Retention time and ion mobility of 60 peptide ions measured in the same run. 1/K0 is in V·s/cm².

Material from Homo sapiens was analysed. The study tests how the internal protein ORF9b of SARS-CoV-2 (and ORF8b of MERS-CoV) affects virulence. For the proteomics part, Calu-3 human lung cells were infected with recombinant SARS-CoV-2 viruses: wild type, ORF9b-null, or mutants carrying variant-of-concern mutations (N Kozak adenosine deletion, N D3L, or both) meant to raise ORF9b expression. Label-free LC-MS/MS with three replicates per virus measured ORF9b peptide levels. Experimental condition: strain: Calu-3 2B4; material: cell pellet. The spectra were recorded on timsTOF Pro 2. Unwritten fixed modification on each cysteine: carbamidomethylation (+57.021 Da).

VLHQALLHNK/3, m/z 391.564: 10.9 min, 1/K0 0.733
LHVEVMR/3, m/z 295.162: 17.8 min, 1/K0 0.689
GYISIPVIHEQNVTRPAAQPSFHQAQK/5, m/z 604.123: 33.7 min, 1/K0 0.927
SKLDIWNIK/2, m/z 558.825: 33.2 min, 1/K0 0.891
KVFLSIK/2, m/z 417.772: 21.2 min, 1/K0 0.812
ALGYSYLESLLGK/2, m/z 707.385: 49.5 min, 1/K0 1.029
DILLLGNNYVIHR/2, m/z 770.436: 42.3 min, 1/K0 1.101
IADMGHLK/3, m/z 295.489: 14.1 min, 1/K0 0.678
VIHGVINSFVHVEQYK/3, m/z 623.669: 33.4 min, 1/K0 0.942
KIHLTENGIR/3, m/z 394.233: 13.9 min, 1/K0 0.742
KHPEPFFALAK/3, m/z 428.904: 24.9 min, 1/K0 0.795
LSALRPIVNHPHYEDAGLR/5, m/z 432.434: 26.5 min, 1/K0 0.814
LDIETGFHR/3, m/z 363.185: 25.9 min, 1/K0 0.718
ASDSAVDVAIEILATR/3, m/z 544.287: 52.0 min, 1/K0 0.867
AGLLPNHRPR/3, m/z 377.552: 11.3 min, 1/K0 0.708
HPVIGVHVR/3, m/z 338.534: 13.2 min, 1/K0 0.712
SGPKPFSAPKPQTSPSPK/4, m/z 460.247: 16.3 min, 1/K0 0.869
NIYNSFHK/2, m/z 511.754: 16.1 min, 1/K0 0.843
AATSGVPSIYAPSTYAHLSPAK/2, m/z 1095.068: 37.2 min, 1/K0 1.317
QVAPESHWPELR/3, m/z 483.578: 28.0 min, 1/K0 0.848
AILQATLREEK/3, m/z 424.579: 21.6 min, 1/K0 0.762
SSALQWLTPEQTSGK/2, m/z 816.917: 39.3 min, 1/K0 1.071
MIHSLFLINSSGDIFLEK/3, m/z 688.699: 48.5 min, 1/K0 0.934
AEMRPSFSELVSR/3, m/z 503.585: 32.2 min, 1/K0 0.768
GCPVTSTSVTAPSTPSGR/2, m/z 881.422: 23.2 min, 1/K0 1.055
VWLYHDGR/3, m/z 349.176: 20.8 min, 1/K0 0.725
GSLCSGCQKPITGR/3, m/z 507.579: 13.3 min, 1/K0 0.803
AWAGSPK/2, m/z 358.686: 9.4 min, 1/K0 0.721
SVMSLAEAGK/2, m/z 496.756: 24.7 min, 1/K0 0.834
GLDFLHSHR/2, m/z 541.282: 20.5 min, 1/K0 0.866
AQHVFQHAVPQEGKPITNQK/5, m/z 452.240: 16.4 min, 1/K0 0.794
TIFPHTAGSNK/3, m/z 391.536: 13.9 min, 1/K0 0.770
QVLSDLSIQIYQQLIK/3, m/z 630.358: 52.6 min, 1/K0 0.921
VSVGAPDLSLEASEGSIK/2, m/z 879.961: 39.1 min, 1/K0 1.121
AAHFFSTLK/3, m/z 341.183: 22.3 min, 1/K0 0.730
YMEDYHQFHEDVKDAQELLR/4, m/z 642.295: 37.9 min, 1/K0 0.940
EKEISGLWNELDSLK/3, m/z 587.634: 44.0 min, 1/K0 0.816
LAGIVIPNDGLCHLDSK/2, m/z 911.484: 39.7 min, 1/K0 1.164
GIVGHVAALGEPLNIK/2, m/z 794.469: 37.7 min, 1/K0 1.108
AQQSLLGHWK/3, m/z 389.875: 23.1 min, 1/K0 0.722
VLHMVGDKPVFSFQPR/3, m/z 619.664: 35.4 min, 1/K0 0.914
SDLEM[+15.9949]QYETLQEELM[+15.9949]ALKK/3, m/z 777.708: 46.4 min, 1/K0 0.985
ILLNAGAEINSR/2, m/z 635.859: 31.0 min, 1/K0 0.963
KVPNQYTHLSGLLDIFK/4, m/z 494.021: 43.8 min, 1/K0 0.803
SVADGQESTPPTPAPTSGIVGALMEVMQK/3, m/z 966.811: 55.2 min, 1/K0 1.043
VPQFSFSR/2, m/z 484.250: 30.5 min, 1/K0 0.821
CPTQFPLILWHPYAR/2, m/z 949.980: 46.4 min, 1/K0 1.171
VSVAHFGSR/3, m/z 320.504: 14.4 min, 1/K0 0.701
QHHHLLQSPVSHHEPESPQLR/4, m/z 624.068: 15.9 min, 1/K0 0.878
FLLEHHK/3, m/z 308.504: 10.3 min, 1/K0 0.665
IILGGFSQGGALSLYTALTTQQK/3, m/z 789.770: 52.1 min, 1/K0 1.098
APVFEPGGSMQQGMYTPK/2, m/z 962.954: 36.4 min, 1/K0 1.154
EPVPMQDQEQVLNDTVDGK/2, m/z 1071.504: 37.3 min, 1/K0 1.207
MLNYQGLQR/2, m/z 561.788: 25.7 min, 1/K0 0.886
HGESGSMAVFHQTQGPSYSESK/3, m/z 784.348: 21.3 min, 1/K0 0.895
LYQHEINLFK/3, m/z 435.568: 30.5 min, 1/K0 0.799
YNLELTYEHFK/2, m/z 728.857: 34.8 min, 1/K0 1.051
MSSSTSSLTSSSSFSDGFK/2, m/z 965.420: 33.9 min, 1/K0 1.151
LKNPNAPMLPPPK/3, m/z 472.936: 22.5 min, 1/K0 0.852
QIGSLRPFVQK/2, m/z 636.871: 25.9 min, 1/K0 0.952